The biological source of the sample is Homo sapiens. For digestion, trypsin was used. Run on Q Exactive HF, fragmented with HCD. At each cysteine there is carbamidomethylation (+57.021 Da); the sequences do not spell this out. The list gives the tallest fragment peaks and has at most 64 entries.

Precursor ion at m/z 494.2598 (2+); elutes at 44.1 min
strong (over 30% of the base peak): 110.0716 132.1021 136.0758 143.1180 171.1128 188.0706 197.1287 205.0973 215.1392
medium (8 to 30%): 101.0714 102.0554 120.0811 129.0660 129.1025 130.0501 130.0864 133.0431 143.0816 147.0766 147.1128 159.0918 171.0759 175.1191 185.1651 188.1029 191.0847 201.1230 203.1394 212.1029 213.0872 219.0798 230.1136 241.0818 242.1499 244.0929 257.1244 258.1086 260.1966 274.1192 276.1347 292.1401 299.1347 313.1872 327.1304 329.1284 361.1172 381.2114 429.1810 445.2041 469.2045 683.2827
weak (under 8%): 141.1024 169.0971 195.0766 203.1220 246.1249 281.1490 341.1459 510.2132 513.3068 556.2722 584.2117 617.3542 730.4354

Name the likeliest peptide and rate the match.
* GLAADQTQAL	0.99

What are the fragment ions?
101.0714 Q immonium
132.1021 y1
143.1180 a2
171.1128 b2
203.1394 y2
242.1499 b3
258.1086 internal AAD
313.1872 b4
556.2722 b6

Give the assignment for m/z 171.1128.
That peak, m/z 171.1128, is b2: the first 2 residues (GL), charge 1+.

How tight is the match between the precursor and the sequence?
The computed m/z is 494.2589; the error is therefore +1.8 ppm.

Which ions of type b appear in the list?
b2, b3, b4 and b6.